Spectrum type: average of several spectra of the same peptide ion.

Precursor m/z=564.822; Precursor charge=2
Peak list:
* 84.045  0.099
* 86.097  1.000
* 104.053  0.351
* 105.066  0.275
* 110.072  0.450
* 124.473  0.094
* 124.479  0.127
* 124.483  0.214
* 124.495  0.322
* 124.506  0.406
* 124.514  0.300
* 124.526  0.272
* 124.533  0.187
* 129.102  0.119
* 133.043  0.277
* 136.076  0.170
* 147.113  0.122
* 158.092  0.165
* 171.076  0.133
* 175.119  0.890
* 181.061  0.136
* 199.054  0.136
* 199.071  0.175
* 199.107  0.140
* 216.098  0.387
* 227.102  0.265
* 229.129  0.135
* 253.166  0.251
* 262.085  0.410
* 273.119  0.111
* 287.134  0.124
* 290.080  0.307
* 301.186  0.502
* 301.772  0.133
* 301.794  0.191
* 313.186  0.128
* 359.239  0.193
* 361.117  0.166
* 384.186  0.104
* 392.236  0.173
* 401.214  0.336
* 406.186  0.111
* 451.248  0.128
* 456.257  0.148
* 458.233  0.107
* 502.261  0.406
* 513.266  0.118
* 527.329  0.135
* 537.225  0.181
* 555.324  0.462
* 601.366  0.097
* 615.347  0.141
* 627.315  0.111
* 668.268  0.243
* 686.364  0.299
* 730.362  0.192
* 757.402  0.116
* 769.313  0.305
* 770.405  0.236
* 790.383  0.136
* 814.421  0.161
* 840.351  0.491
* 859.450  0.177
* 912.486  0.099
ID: LREELELAR (confident)
PTMs: none | Intensity explained: 25% | Residues whose order the peaks leave open: L1-R2, L5-E6, L7-A8
Peak assignments:
  84.045 imm(E-H2O)
  86.097 imm(L/I)
  158.092 y1-NH3
  175.119 y1
  229.129 y2-NH3
  253.166 b2-NH3
  301.186 y5++
  359.239 y3
  601.366 y5
  770.405 b6
  859.450 y7

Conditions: The analysed material came from Escherichia coli. Ions fragmented via HCD.